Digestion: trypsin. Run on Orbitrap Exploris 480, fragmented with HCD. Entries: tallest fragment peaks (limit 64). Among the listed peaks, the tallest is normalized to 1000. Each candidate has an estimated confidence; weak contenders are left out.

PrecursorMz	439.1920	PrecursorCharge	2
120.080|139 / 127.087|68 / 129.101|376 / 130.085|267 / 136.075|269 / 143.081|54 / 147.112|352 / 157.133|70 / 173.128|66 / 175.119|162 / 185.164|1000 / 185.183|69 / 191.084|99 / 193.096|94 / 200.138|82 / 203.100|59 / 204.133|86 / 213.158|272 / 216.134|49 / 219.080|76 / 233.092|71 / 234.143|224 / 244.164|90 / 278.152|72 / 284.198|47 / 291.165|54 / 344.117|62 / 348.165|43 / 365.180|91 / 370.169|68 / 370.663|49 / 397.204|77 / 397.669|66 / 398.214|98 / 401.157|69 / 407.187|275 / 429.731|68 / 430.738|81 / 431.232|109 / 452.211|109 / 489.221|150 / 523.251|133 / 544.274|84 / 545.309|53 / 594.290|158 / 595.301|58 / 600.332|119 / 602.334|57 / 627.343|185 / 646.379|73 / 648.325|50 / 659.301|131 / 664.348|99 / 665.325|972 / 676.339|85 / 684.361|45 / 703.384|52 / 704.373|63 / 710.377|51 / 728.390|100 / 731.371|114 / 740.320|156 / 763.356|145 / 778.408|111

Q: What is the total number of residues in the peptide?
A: Length: 7 residues.

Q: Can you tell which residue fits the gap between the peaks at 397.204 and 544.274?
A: Spacing 147.070 -> phenylalanine (F), residue mass 147.068.

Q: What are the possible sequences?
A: M[+15.9949]ADFYSK
Conf.: 0.99

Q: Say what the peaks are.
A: 120.080 [immonium F]; 129.101 [y1-H2O]; 130.085 [y1-NH3]; 136.075 [immonium Y]; 147.112 [y1]; 191.084 [a2]; 216.134 [y2-H2O]; 219.080 [b2]; 234.143 [y2]; 397.204 [y3]; 407.187 [precursor-CH4SO²⁺]; 544.274 [y4]; 659.301 [y5]

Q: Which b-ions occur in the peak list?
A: b2.

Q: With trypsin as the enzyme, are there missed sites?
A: Missed sites: 0.

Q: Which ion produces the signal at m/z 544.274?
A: The identity of the m/z 544.274 peak is y4: the last 4 residues (FYSK), charge 1+.